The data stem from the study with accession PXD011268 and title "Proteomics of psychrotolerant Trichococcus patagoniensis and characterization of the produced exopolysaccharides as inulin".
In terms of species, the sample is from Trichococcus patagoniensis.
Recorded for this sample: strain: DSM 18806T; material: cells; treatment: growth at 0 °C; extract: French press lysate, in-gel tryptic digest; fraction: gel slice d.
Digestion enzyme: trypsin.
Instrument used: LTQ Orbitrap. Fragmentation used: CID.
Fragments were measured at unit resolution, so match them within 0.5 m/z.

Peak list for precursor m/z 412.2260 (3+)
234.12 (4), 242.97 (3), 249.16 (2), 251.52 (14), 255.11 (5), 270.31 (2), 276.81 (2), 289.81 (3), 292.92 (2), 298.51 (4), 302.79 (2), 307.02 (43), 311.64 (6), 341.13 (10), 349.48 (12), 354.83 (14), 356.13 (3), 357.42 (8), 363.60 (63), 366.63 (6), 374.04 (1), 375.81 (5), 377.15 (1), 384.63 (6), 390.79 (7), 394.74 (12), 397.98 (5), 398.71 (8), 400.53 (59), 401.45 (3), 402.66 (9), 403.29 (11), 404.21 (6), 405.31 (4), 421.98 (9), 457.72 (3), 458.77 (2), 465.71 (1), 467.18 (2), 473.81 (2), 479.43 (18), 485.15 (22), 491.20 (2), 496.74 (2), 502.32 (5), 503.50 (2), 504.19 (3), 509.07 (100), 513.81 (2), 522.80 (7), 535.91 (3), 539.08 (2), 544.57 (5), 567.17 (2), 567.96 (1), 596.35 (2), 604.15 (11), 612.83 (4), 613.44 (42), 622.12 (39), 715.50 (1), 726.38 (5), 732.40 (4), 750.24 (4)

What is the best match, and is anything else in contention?
RISQQLSQM(+15.99)K
Conf.: confident, 99%
Alternatives: none

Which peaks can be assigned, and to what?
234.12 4 n/a
242.97 3 n/a
249.16 2 n/a
251.52 14 n/a
255.11 5 n/a
270.31 2 n/a
276.81 2 n/a
289.81 3 n/a
292.92 2 n/a
298.51 4 n/a
302.79 2 n/a
307.02 43 b5++
311.64 6 y5++
341.13 10 n/a
349.48 12 n/a
354.83 14 b6-H2O++
356.13 3 n/a
357.42 8 n/a
363.60 63 b6++
366.63 6 n/a
374.04 1 n/a
375.81 5 y6++
377.15 1 n/a
384.63 6 n/a
390.79 7 n/a
394.74 12 n/a
397.98 5 n/a
398.71 8 b7-NH3++ or b7-H2O++
400.53 59 n/a
401.45 3 n/a
402.66 9 n/a
403.29 11 n/a
404.21 6 n/a
405.31 4 n/a
421.98 9 y3
457.72 3 n/a
458.77 2 n/a
465.71 1 n/a
467.18 2 n/a
473.81 2 n/a
479.43 18 n/a
485.15 22 b4
491.20 2 n/a
496.74 2 n/a
502.32 5 n/a
503.50 2 n/a
504.19 3 n/a
509.07 100 y4
513.81 2 n/a
522.80 7 n/a
535.91 3 n/a
539.08 2 n/a
544.57 5 n/a
567.17 2 n/a
567.96 1 n/a
596.35 2 n/a
604.15 11 y5-H2O
612.83 4 n/a
613.44 42 b5
622.12 39 y5
715.50 1 n/a
726.38 5 b6
732.40 4 n/a
750.24 4 y6

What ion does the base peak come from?
m/z 509.07, ion y4, the last 4 residues (SQMK), charge 1+.

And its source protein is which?
Large ribosomal subunit protein bL35 (rpmI, A0A2T5IR04), residues 57 to 66.